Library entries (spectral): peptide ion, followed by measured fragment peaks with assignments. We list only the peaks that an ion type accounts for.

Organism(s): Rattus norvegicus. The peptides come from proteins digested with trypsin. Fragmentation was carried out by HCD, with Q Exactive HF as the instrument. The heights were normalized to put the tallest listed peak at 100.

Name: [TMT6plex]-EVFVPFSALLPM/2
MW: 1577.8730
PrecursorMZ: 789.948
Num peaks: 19
102.056 3 Imm-E
120.081 11 Imm-F
217.134 3 internal PF-CO
230.171 12 tag ion
245.129 5 internal PF
247.112 87 y2
359.211 3 b1
360.197 3 y3
430.285 3 a2
605.354 27 b3
676.427 5 a4
704.420 100 b4
948.558 4 b6
1017.572 7 b7-H2O
1035.577 6 b7
1088.599 4 b8-H2O
1106.604 15 b8
1219.694 11 b9
1332.770 4 b10
Assignment confidence: near certain, 99%

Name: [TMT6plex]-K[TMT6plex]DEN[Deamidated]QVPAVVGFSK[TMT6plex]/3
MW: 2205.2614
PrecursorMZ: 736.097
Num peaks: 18
120.081 17 Imm-F
230.171 62 tag ion
268.166 22 internal VPA
376.277 83 y1
463.314 24 y2
473.767 41 b4++
537.796 91 b5++
587.330 100 b6++
610.380 22 y3
635.855 15 b7++
667.400 84 y4
671.376 48 b8++
720.911 36 b9++
770.448 13 b10++
865.542 13 y6
1033.630 58 y8
1074.591 17 b5
1173.659 33 b6
Assignment confidence: very likely, 95%

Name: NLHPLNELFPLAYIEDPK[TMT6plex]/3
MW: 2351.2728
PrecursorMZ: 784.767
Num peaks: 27
102.055 4 Imm-E
110.072 5 Imm-H
120.081 25 Imm-F
136.076 29 Imm-Y
183.150 13 internal PL-CO
211.144 12 internal PL
230.171 17 tag ion
235.108 3 internal AY
237.169 4 y2++
282.182 17 internal PLA
358.163 3 internal IED
365.193 6 b3
376.276 30 y1
445.248 3 internal PLAY
473.330 100 y2
524.285 5 y7-NH3++
588.361 11 y3
680.376 3 b12++
717.398 18 y4
818.413 7 b7
830.488 10 y5
931.499 13 b8
993.548 6 y6
1047.560 6 y7-NH3
1064.566 3 y7
1078.574 25 b9
1359.723 5 b12
Assignment confidence: near certain, 99%